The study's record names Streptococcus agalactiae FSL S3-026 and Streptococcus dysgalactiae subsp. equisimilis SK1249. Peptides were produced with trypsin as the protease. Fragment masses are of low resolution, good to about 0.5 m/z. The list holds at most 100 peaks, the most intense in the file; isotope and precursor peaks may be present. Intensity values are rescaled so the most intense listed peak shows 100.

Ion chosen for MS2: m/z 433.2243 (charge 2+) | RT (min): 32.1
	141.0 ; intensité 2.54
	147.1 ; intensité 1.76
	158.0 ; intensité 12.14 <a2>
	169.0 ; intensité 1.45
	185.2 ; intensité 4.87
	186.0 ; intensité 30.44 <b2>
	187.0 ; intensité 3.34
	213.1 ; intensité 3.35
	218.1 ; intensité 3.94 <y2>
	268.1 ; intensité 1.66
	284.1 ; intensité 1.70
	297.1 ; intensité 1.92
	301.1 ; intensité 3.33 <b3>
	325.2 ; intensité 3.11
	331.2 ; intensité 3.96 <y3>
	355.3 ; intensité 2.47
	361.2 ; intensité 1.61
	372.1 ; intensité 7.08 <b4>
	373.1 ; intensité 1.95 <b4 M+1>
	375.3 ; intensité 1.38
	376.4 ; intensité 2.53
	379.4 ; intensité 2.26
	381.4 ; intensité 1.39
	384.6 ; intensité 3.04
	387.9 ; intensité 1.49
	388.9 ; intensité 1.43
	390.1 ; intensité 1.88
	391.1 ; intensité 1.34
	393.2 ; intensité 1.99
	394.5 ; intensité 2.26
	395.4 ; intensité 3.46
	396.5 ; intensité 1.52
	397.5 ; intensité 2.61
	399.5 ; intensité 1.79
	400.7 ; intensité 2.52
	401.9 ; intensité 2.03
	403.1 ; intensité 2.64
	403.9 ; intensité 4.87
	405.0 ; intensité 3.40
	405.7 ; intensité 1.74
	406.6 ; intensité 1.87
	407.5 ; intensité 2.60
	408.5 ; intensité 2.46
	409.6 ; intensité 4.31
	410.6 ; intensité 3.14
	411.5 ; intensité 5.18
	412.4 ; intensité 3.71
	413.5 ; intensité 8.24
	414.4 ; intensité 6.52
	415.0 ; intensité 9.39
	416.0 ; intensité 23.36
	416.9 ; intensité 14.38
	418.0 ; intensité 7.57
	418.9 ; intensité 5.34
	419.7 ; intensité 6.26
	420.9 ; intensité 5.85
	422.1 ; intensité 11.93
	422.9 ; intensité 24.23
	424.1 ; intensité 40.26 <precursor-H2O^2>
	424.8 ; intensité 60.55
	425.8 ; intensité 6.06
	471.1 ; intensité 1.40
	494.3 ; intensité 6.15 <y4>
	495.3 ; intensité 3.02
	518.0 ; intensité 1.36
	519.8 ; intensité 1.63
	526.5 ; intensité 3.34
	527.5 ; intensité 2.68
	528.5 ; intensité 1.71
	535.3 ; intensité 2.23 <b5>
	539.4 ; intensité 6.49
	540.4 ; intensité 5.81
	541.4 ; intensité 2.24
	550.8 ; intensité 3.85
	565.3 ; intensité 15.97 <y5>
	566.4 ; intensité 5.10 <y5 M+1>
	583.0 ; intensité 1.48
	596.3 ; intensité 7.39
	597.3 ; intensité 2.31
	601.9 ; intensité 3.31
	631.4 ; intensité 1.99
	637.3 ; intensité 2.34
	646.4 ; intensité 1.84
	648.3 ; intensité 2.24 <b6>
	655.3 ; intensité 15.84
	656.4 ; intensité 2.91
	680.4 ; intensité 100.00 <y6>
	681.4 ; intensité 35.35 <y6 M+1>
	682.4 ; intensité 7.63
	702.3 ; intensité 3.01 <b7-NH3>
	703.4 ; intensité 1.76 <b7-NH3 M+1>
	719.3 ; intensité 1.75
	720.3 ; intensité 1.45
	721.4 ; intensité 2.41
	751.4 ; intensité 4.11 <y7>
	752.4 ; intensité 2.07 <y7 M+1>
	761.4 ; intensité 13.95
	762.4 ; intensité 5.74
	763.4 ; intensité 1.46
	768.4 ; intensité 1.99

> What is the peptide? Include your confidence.
NADAYIAK
Conf.: 99%
Close rivals: -

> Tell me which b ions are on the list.
b2, b3, b4, b5 and b6.

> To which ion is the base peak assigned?
m/z 680.4 is identified as y6, representing the last 6 residues (DAYIAK), charge 1+.

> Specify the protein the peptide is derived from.
Zinc ABC transporter substrate-binding protein AdcA (QP229_00455, A0AAW6XT50, Streptococcus agalactiae), residues 179 to 186; the same sequence is also encoded elsewhere (other genes: 2).